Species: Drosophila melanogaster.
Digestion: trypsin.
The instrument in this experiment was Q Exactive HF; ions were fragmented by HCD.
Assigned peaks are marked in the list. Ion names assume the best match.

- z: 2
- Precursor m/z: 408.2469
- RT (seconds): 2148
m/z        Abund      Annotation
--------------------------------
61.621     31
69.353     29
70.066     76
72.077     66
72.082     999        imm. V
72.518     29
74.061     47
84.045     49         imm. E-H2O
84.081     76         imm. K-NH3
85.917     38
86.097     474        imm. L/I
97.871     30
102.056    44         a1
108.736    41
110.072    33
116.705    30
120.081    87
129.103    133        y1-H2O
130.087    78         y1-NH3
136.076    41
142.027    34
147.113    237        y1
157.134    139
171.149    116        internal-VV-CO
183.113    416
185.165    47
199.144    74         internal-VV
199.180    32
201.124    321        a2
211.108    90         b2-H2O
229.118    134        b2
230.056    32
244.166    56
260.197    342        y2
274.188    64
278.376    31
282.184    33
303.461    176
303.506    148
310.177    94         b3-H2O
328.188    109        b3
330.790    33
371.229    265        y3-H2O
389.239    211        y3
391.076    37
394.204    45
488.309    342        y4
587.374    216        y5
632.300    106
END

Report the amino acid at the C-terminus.
K = lysine.

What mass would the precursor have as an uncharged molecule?
814.479 Da, i.e. (m/z − 1.00728) × 2.

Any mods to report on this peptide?
The answer is no.

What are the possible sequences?
  EVVVELK (confident)